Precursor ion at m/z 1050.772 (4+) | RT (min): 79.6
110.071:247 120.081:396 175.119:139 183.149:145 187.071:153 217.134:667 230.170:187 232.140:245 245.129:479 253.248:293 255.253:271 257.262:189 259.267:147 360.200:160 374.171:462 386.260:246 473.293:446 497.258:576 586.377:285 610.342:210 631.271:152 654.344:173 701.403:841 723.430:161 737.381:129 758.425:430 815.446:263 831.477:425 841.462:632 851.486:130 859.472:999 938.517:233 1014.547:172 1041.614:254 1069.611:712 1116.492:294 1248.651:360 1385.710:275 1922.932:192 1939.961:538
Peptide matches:
#1 (tmt)-GVSIDGTPLPFEAGEIDFGEPGTNGQHSFYQLIHQGR, 99%
PTMs: a TMT 6/10/11-plex tag on the N-terminus
Elemental formula: C185[13C]4H280N49[15N]O59
Calculated monoisotopic mass: 4199.0551 Da
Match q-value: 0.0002
Organism: Pisum sativum
Order not fixed by the main ion series: G1-V2, P8-L9, P10-E20, P21-Q26, S28-F29
Fragment ions: {"Imm-H": 110.071, "Imm-F": 120.081, "y1": 175.119, "int(GE)": 187.071, "int(PF-CO)": 217.134, "cleaved tag": 230.170, "y2": 232.140, "int(PF)": 245.129, "y3": 360.200, "int(PFE)": 374.171, "b2": 386.260, "b3": 473.293, "y4": 497.258, "b4": 586.377, "y5": 610.342, "int(PFEAGE)": 631.271, "b5": 701.403, "y6": 723.430, "b6": 758.425, "a7": 831.477, "b7-H2O": 841.462, "y7": 851.486, "b7": 859.472, "b8-H2O": 938.517, "y8": 1014.547, "a9": 1041.614, "b9": 1069.611, "y10": 1248.651, "y11": 1385.710, "y17-NH3": 1922.932, "y17": 1939.961}

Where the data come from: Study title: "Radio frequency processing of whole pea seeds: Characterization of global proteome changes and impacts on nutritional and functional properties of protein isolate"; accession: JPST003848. The material is from Lathyrus oleraceus subsp. oleraceus. Sample details: material: seed protein isolate. Enzymatic digestion was performed using trypsin. Note that the instrument was Q Exactive.